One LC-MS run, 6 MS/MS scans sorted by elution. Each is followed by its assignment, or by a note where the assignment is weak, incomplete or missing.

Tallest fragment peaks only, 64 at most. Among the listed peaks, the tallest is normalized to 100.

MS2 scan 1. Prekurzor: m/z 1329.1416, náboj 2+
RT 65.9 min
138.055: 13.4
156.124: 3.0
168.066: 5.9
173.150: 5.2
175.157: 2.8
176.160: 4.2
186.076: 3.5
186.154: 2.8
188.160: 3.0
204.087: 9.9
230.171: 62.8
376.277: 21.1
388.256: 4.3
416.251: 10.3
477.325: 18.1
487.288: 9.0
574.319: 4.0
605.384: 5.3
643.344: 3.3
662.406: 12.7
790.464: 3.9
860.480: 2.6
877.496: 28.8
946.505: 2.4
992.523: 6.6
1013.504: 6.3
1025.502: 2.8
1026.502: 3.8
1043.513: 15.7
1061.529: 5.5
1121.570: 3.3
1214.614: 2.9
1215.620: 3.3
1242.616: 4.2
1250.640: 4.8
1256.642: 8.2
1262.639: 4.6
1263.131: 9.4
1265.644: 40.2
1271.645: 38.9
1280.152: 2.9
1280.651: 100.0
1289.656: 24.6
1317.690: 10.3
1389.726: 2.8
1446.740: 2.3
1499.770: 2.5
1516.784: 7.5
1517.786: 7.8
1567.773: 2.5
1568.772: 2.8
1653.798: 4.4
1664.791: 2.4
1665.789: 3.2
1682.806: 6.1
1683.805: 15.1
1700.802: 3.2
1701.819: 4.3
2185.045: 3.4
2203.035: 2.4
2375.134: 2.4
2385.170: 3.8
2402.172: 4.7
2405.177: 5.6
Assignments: y_1 376.277, y_2 477.325, y_3 605.384, y_4 662.406, y_5 790.464, y_6 877.496, y_7 992.523, y_8 1121.570, y_10 1317.690, y_13 1516.784, b_1 416.251, b_2 487.288, b_3 574.319, y_13-NH3 1499.770, b_4-H3PO4 643.344, b_7-H3PO4 1043.513, b_10-H3PO4 1242.616, b_13-H3PO4 1567.773, b_14-H3PO4 1682.806, a_1 388.256, precursor-H3PO4++ 1280.152, intact tag 230.171, y_13 iso1 1517.786, b_13-H3PO4 iso1 1568.772
Peptide: [TMT6plex]-WASS[Phospho]REDAGAPVEDSQGQTK[TMT6plex]
Confidence in the match: 0.95
Runners-up: [TMT6plex]-WAS[Phospho]SREDAGAPVEDSQGQTK[TMT6plex] - 0.05
Same sequence; the site is what is uncertain.

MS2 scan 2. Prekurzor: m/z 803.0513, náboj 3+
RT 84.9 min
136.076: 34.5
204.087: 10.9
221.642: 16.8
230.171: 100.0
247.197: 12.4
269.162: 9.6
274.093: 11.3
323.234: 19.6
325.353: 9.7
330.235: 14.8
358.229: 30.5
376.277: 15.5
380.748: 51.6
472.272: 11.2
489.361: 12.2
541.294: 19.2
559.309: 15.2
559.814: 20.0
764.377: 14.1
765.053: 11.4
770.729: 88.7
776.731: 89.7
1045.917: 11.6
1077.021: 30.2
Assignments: y_1 376.277, y_2 489.361, y_3++ 323.234, y_4++ 380.748, y_7++ 559.309, b_1 358.229, b_2 472.272, b_3-H3PO4 541.294, a_1 330.235, imm(Y) 136.076, intact tag 230.171, y_7++ iso1 559.814
Peptide: [TMT6plex]-QNS[Phospho]LEYMDQNDDRLK[TMT6plex]
Confidence in the match: 0.65
Runners-up: [TMT6plex]-QNSLEY[Phospho]MDQNDDRLK[TMT6plex] - 0.30
Same sequence; the site is what is uncertain.

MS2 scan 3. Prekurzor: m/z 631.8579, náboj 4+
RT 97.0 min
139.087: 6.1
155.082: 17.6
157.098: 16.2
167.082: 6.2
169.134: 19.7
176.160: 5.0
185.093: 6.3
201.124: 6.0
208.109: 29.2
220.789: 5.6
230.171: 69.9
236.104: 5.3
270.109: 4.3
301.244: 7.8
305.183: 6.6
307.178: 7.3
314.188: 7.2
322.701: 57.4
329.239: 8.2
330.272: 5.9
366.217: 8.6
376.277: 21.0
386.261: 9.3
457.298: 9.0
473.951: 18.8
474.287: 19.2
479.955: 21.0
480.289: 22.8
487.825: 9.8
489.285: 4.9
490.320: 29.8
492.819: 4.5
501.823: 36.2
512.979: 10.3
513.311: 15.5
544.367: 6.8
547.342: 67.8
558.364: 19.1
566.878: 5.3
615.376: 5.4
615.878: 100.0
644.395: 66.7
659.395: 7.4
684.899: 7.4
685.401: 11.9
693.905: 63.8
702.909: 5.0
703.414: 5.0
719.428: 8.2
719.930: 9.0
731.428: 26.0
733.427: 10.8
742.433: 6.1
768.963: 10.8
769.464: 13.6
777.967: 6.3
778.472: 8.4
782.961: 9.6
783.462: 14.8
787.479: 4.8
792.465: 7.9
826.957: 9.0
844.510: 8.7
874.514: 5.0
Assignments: y_1 376.277, y_2 490.320, y_3 547.342, y_4 644.395, y_4++ 322.701, y_5 731.428, y_5++ 366.217, y_6 844.510, b_1 329.239, b_2 386.261, b_3 457.298, b_6++ 501.823, b_7++ 558.364, b_8++ 615.878, b_9++ 659.395, y_4-NH3++ 314.188, b_6-H2O++ 492.819, b_10-H3PO4++ 693.905, b_11-H3PO4++ 742.433, a_1 301.244, int. PG 155.082, int. SP-CO 157.098, int. SP-H2O 167.082, int. SP 185.093, int. LS 201.124, intact tag 230.171
Peptide: [TMT6plex]-VGASTK[TMT6plex]LDSS[Phospho]PVLSPGNK[TMT6plex]
Confidence in the match: 0.95

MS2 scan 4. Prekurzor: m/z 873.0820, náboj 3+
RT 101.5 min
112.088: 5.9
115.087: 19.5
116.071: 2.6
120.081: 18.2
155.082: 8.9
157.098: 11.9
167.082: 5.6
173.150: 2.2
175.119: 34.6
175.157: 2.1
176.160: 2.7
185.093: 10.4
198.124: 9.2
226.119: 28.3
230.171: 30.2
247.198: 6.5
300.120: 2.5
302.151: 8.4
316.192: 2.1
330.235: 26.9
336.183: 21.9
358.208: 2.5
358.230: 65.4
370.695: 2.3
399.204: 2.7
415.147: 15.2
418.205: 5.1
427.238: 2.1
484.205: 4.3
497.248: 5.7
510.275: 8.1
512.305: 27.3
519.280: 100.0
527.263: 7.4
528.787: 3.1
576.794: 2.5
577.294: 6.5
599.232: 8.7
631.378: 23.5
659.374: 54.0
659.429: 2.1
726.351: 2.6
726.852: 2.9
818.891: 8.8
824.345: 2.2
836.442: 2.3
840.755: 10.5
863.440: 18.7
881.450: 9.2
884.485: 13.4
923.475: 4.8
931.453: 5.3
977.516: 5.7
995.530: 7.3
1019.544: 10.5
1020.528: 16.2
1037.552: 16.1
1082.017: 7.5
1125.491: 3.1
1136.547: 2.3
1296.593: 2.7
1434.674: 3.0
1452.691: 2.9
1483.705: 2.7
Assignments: y_1 175.119, y_3 418.205, y_5++ 336.183, b_1 358.230, b_3 512.305, b_4 659.374, b_6 884.485, y_6-H3PO4++ 370.695, y_7-H3PO4++ 427.238, y_9-H3PO4 1037.552, y_9-H3PO4++ 519.280, y_10-H3PO4++ 576.794, y_13-H3PO4++ 726.351, a_1 330.235, a_4 631.378, int. PG 155.082, int. PS-CO 157.098, int. PS-H2O 167.082, int. PS 185.093, int. PQ-CO 198.124, int. PQ 226.119, int. PSD 300.120, int. PGF 302.151, int. PGFP 399.204, int. PSDD 415.147, int. PSPSD 484.205, int. PRQD 497.248, int. PGFPQ 527.263, int. PSPSDD 599.232, imm(R-NH3) 112.088, imm(F) 120.081, intact tag 230.171, y_13-H3PO4++ iso1 726.852
Peptide: [TMT6plex]-QPGFPQPSPSDDPSLS[Phospho]PRQDR
Confidence in the match: 0.98

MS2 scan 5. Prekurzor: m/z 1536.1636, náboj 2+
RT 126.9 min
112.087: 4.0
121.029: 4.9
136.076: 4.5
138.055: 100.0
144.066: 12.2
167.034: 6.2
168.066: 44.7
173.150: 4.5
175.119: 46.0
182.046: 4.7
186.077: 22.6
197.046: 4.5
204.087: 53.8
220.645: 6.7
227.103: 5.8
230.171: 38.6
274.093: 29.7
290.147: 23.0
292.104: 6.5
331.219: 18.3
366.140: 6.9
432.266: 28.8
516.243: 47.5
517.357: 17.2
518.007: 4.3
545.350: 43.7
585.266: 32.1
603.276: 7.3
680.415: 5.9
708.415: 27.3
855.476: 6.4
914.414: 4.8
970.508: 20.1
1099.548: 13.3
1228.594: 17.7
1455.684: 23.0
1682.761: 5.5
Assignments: y_1 175.119, y_2 290.147, y_4 516.243, b_1 331.219, b_2 432.266, b_3 545.350, b_4 708.415, b_5 855.476, b_6 970.508, b_7 1099.548, b_8 1228.594, y_5-H3PO4 585.266, y_8-H3PO4 914.414, a_3 517.357, a_4 680.415, int. EP 227.103, imm(R-NH3) 112.087, imm(Y) 136.076, intact tag 230.171
Peptide: [TMT6plex]-TTLYFDEEPELEM[Oxidation]ESLTDS[Phospho]PEDR
Confidence in the match: 0.85
Runners-up: [TMT6plex]-TTLYFDEEPELEM[Oxidation]ESLT[Phospho]DSPEDR - 0.05
Same sequence; the site is what is uncertain.

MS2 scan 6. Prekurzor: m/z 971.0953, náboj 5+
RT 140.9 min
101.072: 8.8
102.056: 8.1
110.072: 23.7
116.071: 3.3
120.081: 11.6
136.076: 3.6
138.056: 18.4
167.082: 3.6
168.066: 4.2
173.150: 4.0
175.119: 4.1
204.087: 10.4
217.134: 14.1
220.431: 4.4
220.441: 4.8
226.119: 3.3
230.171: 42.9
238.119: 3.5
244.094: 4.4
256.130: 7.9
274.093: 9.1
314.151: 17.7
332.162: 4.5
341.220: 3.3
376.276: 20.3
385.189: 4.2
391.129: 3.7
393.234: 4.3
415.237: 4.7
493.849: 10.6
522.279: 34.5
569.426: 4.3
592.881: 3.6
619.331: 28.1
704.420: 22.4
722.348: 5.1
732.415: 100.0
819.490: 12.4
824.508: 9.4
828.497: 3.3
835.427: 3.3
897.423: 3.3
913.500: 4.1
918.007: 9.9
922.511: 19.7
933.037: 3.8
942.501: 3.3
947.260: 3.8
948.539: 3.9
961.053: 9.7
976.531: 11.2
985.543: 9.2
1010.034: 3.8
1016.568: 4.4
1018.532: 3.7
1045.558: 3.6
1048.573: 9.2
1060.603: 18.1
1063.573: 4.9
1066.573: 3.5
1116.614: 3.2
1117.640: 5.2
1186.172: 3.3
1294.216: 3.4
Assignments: y_1 376.276, y_4++ 493.849, y_13++ 1010.034, b_1 393.234, b_2 522.279, b_3 619.331, b_4 732.415, b_6 976.531, b_7 1063.573, y_6-H3PO4++ 592.881, y_10-H3PO4++ 819.490, y_13-H3PO4++ 961.053, y_15-H3PO4++ 1060.603, b_7-H2O 1045.558, a_4 704.420, a_6 948.539, int. PTG-H2O 238.119, int. NE 244.094, int. PTG 256.130, int. PFS-H2O 314.151, int. PFS 332.162, int. M[Oxidation]NE 391.129, imm(Q) 101.072, imm(E) 102.056, imm(H) 110.072, imm(F) 120.081, imm(Y) 136.076, intact tag 230.171
Peptide: [TMT6plex]-YEPIPFSASM[Oxidation]NESTPTGITDHIAQGPEPNLEES[Phospho]PK[TMT6plex]RK[TMT6plex]
Confidence in the match: 0.90

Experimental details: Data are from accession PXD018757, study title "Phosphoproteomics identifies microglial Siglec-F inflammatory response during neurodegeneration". Source species: Mus musculus. Experimental condition: method: TMT labelled, phosphopeptide enrichment, LC-MS/MS. Digestion enzyme: trypsin. Fragmentation = HCD.